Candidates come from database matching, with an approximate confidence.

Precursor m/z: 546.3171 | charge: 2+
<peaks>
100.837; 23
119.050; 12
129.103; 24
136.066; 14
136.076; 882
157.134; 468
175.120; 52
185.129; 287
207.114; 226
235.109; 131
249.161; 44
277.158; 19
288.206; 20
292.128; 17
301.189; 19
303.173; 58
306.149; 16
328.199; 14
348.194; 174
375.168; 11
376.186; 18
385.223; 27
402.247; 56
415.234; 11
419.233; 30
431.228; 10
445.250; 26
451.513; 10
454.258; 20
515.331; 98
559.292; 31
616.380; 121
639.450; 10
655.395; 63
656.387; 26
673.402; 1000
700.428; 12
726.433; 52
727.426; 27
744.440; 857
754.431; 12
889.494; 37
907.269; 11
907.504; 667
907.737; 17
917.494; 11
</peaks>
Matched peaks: 175.120 [y1 +R]; 288.206 [y2 +L]; 402.247 [y3 +N]; 515.331 [y4 +I]; 616.380 [y5 +T]; 673.402 [y6 +G]; 744.440 [y7 +A]; 907.504 [y8 +Y]; 454.258 [y8++]; 185.129 [b2 +AL]; 348.194 [b3 +Y]; 419.233 [b4 +A]; 385.223 [y3-NH3]; 655.395 [y6-H2O]; 328.199 [y6-H2O++]; 726.433 [y7-H2O]; 889.494 [y8-H2O]; 445.250 [y8-H2O++]; 559.292 [b6-H2O]; 157.134 [a2]; 207.114 [YA-CO internal]; 235.109 [YA internal]; 249.161 [LY-CO internal]; 277.158 [LY internal]; 292.128 [YAG internal]; 136.076 [immonium Y]
Interpretation: ALYAGTINLR
Assignment confidence: 0.99
Modifications: none
Elemental formula: C49H82N14O14
Precursor error: +5.6 ppm
Intensity explained: 94%
From protein: 1-(5-phosphoribosyl)-5-[(5-phosphoribosylamino)methylideneamino] imidazole-4-carboxamide isomerase (hisA, A0A1M6IUJ5)
Residues: 224-233
Precursor neutral mass: 1090.620 Da
Residues whose order the peaks leave open: A1-L2

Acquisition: Source organism: Desulfofundulus sp. TPOSR. Conditions of this sample: strain: TPOSR (DSM 110707); genome: GCF_011393055.1; material: cells; treatment: lactate (20 mM) as electron donor; time: mid-exponential phase. The enzyme used for digestion was trypsin. The measurements used Orbitrap Exploris 480 as the mass spectrometer and HCD for fragmentation.